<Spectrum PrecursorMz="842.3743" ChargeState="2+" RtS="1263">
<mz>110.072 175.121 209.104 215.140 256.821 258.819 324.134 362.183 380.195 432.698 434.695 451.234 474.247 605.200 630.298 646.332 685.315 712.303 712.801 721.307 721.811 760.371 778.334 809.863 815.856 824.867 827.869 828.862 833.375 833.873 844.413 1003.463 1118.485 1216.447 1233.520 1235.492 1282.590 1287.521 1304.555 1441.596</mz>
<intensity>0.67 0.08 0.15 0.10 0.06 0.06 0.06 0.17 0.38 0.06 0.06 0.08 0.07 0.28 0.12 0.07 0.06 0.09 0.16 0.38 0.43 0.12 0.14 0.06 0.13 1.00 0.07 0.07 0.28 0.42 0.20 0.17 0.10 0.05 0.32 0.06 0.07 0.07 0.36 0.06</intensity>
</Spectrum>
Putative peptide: EIHADDNENATNQGR, probability 99%
Formula: C65H102N24O29
Theoretical neutral mass: 1682.7245 Da
Explained intensity: 65%
Observed mass: 1682.734 Da
Residues the ladder does not order: E1-I2, N7-E8, A10-T11, N12-G14
Ions assigned: 110.072 is H immonium; 175.121 is y1; 209.104 is int HA; 215.140 is a2; 324.134 is int HAD; 362.183 is b3-18; 380.195 is b3; 451.234 is b4; 474.247 is y4; 646.332 is y6; 712.303 is y13-18(2+); 712.801 is y13-17(2+); 721.307 is y13(2+); 721.811 is y13(2+) 13C; 760.371 is y7; 833.375 is prec-18(2+); 833.873 is prec-17(2+); 1003.463 is y9; 1118.485 is y10; 1233.520 is y11; 1287.521 is y12-17; 1304.555 is y12; 1441.596 is y13

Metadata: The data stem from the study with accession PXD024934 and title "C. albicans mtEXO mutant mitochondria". The sample was sourced from Candida albicans. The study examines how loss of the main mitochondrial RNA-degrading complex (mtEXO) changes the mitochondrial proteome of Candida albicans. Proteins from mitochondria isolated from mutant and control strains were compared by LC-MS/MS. Sample conditions: material: isolated mitochondria; extract: FASP trypsin digest. The proteins were cleaved with trypsin. Peptides were fragmented with HCD and the spectra were recorded on LTQ Orbitrap Elite.